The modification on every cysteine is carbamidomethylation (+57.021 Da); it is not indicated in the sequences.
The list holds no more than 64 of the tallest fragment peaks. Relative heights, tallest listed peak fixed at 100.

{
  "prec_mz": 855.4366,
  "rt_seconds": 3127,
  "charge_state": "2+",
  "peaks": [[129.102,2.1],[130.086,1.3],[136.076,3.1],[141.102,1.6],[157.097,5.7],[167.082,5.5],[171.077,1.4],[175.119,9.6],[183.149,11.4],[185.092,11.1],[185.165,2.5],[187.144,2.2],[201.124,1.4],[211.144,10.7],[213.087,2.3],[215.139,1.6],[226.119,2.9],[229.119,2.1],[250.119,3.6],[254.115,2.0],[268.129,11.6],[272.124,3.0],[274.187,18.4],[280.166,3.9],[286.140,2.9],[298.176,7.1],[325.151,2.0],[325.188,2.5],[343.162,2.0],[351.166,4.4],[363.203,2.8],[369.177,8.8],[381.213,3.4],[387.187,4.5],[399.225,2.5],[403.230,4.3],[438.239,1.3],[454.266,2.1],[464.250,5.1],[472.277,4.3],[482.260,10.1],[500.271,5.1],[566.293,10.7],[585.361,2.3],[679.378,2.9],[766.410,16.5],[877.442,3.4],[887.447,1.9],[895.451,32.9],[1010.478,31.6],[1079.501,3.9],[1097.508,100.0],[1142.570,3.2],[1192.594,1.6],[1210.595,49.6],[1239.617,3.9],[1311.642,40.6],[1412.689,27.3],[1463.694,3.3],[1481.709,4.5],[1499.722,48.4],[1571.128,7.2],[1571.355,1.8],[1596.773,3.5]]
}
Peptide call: LPSTTLSDESIYEVR
Match confidence: high, 99%
Other possibilities: n/a
Mods: none; Formula: C74H120N18O28; Bond coverage: 14 of 14; Precursor neutral mass: 1708.859 Da; Stretches of unproven order: none
Fragment assignments: 136.076 is immonium Y | 157.097 is PS-28 internal | 167.082 is PS-18 internal | 175.119 is y1 | 183.149 is a2 | 185.092 is PS internal | 187.144 is TL-28 internal | 201.124 is LS internal | 211.144 is b2 | 215.139 is TL internal | 229.119 is EV internal | 268.129 is PST-18 internal | 274.187 is y2 | 280.166 is b3-18 | 286.140 is PST internal | 298.176 is b3 | 381.213 is b4-18 | 387.187 is PSTT internal | 399.225 is b4 | 403.230 is y3 | 472.277 is a5 | 482.260 is b5-18 | 500.271 is b5 | 566.293 is y4 | 679.378 is y5 | 766.410 is y6 | 877.442 is y7-18 | 895.451 is y7 | 1010.478 is y8 | 1079.501 is y9-18 | 1097.508 is y9 | 1192.594 is y10-18 | 1210.595 is y10 | 1311.642 is y11 | 1412.689 is y12 | 1481.709 is y13-18 | 1499.722 is y13 | 1596.773 is y14

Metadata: The sample was taken from Schistosoma mansoni. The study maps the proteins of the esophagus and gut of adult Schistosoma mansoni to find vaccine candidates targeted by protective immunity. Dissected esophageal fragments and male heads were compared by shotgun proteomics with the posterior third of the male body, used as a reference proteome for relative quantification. Proteolytic enzyme: trypsin.